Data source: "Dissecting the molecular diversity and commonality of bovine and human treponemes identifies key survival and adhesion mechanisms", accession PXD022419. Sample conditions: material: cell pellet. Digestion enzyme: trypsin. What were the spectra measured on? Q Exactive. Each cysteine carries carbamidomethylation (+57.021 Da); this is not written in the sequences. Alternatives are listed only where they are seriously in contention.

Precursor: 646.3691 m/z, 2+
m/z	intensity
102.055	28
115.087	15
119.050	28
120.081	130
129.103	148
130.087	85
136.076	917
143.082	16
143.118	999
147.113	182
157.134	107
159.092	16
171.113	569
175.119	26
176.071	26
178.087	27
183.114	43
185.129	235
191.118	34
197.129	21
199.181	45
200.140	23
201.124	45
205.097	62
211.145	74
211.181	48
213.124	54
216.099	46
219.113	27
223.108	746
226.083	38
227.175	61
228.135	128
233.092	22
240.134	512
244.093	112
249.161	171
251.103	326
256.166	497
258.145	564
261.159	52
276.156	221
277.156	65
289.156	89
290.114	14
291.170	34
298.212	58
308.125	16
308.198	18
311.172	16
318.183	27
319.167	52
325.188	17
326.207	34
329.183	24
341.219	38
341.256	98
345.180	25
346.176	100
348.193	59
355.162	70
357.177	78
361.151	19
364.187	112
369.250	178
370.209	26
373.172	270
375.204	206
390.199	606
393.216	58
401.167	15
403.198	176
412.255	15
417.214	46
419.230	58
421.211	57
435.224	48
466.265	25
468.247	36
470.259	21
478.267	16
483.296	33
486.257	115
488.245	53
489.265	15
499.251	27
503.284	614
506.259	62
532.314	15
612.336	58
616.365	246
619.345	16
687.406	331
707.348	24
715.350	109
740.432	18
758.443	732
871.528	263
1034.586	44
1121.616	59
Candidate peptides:
* GLSYIAAILNEK, probability 0.99
Modifications: none | Theoretical neutral mass: 1290.7184 Da | Intensity explained: 85% | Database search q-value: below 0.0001 | Measured neutral mass: 1290.724 Da
Interpreted peaks:
143.118,a2
136.076,Imm-Y
223.108,int SY-28
758.443,y7
503.284,y4
390.199,y3
171.113,b2
258.145,b3
240.134,b3-18
256.166,int IAA
687.406,y6
251.103,int SY
373.172,y3-17
871.528,y8
616.365,y5
185.129,int IA
276.156,y2
147.113,y1
369.250,int IAAI
403.198,b4-18
249.161,int YI-28
129.103,y1-18
228.135,int LN
486.257,y4-17
364.187,int LSY
244.093,int NE
157.134,int IA-28
346.176,int LSY-18
130.087,y1-17
357.177,int LNE
277.156,int YI
227.175,int IL
1121.616,y10
348.193,int YIA
298.212,int AIL
419.230,int YIAA
393.216,a4
421.211,b4
435.224,int SYIA
216.099,int NE-28
201.124,int LS
199.181,int IL-28
1034.586,y9
183.114,int LS-18
341.219,int ILN
226.083,int NE-18
102.055,Imm-E
200.140,int LN-28
233.092,int SY-18
470.259,int ILNE
740.432,y7-18
143.082,int AA
412.255,int AILN
115.087,int AA-28